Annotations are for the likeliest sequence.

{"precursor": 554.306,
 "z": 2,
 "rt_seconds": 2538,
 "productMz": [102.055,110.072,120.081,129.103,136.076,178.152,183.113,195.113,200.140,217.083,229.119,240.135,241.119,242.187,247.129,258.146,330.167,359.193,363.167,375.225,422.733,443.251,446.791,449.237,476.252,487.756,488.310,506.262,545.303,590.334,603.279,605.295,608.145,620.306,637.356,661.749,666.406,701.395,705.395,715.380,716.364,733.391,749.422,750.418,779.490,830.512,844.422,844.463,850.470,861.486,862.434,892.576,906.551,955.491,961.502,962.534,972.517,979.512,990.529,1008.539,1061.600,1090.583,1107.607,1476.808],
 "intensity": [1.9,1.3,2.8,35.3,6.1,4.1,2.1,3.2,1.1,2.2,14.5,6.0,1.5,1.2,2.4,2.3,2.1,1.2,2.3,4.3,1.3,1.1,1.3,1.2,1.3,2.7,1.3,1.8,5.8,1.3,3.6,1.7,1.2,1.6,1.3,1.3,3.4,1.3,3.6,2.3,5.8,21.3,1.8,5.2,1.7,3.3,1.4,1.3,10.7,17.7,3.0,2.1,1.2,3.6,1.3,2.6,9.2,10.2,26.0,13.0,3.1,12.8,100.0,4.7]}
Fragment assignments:
y2	247.129
y3	375.225
y4	488.310
y6	749.422
y7	850.470
y8	979.512
b2	258.146
b3	359.193
b4	506.262
b5	620.306
b6	733.391
b7	861.486
b8	990.529
y2-18	229.119
y8-18	961.502
b2-18	240.135
b2-17	241.119
b5-17	603.279
b6-18	715.380
b6-17	716.364
b7-17	844.463
b7-17^2	422.733
b8-18	972.517
a6	705.395
a8	962.534
parent-18^2	545.303
parent	1107.607
internal TFN	363.167
internal TFNL	476.252
imm(E)	102.055
imm(F)	120.081
Putative peptide: KETFNLKEV
ID confidence: 99%
Other possibilities: none close
Chemical formula: C50H82N12O16
Calculated monoisotopic mass: 1106.5972 Da
Intensity explained: 67%
Bond coverage: 8 of 8
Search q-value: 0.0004
From protein: T-complex protein 11-like protein 2 (TCP11L2, Q8N4U5)
Species: Homo sapiens
Measured neutral mass: 1106.597 Da
Order not shown by the fragments: none

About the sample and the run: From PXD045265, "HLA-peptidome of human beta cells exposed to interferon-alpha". The sample was obtained from Homo sapiens. The sample: strain: ECN90 beta-cell line; material: pancreatic beta cells; treatment: interferon-alpha; fraction: even HPLC fractions pool. No enzymatic digestion preceded the measurement of these peptides. Source instrument: Q Exactive HF.